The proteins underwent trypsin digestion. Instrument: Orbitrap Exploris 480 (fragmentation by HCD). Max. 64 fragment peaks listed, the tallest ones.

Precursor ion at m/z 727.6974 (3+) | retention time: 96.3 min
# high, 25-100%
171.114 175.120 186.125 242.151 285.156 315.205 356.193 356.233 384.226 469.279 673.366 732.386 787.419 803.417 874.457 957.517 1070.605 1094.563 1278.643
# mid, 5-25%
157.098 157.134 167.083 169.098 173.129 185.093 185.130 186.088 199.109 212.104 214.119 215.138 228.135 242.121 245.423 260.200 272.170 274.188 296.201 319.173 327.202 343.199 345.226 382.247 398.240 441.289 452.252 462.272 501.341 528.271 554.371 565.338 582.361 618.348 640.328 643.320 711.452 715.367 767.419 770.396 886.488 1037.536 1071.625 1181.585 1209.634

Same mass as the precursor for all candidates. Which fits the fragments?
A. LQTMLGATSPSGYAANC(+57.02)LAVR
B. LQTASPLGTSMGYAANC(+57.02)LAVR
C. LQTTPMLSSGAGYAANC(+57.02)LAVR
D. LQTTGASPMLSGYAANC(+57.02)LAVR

A fits best. Count of matched b and y ions: 14 for A, 11 for B, 11 for C and 12 for D.

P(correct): 0.99
Interpreted peaks: y1 (175.120), b2 (242.151), y2 (274.188), a3 (315.205), b3 (343.199), y3 (345.226), y4-NH3 (441.289), y5 (618.348), b7 (715.367), y6 (732.386), y7 (803.417), y8 (874.457), y9 (1037.536), y10 (1094.563), y11 (1181.585), y12 (1278.643)